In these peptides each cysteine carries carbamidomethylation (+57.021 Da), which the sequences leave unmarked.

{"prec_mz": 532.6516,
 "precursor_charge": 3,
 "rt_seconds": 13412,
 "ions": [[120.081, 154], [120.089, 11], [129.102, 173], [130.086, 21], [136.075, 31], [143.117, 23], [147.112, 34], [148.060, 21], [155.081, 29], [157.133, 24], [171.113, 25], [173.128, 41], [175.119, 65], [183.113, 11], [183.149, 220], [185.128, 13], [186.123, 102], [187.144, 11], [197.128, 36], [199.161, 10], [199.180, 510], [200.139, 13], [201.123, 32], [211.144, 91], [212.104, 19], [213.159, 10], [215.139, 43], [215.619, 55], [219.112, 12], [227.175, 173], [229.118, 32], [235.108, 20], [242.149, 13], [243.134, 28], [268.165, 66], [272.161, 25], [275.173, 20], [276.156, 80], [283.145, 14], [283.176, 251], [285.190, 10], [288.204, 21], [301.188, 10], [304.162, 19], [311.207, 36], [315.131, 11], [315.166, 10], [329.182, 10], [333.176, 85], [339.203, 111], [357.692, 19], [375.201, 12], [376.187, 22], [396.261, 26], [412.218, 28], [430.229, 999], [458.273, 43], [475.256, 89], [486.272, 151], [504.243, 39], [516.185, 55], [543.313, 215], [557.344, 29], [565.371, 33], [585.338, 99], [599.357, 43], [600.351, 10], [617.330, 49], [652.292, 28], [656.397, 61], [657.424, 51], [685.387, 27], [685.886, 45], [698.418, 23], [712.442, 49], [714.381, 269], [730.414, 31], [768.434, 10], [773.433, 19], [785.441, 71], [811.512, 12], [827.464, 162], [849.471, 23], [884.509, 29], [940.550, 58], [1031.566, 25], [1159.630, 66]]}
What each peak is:
148.060: y1
276.156: y2
333.176: y3
430.229: y4
215.619: y4++
543.313: y5
272.161: y5++
656.397: y6
785.441: y7
884.509: y8
1031.566: y9
1159.630: y11
685.387: y13++
227.175: b2
565.371: b6
712.442: b7
811.512: b8
940.550: b9
315.166: y3-H2O
412.218: y4-H2O
199.180: a2
143.117: internal-IG-CO
155.081: internal-PG
171.113: internal-IG
183.149: internal-IP-CO
186.123: internal-GK
201.123: internal-VE-CO
211.144: internal-IP
215.139: internal-EI-CO
219.112: internal-AF
229.118: internal-VE
242.149: internal-IGA
243.134: internal-EI
268.165: internal-PIG
283.176: internal-PGK
339.203: internal-PIGA
375.201: internal-GAFV
376.187: internal-FVE
396.261: internal-LPGK
486.272: internal-PIGAF
585.338: internal-PIGAFV
120.081: imm(F)
685.886: y13++ iso1
Potential peptides:
1) IIPIGAFVEILPGKE [99%]
Mods: none
Mass error: -0.3 ppm
Share of listed intensity explained: 71%
Bonds covered: 11 of 14
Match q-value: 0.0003
Peptide ends: one end was not made by the enzyme

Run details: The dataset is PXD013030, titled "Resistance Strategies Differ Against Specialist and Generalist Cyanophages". The peptides result from digestion with trypsin. The spectra come from Q Exactive, and fragmentation was by HCD.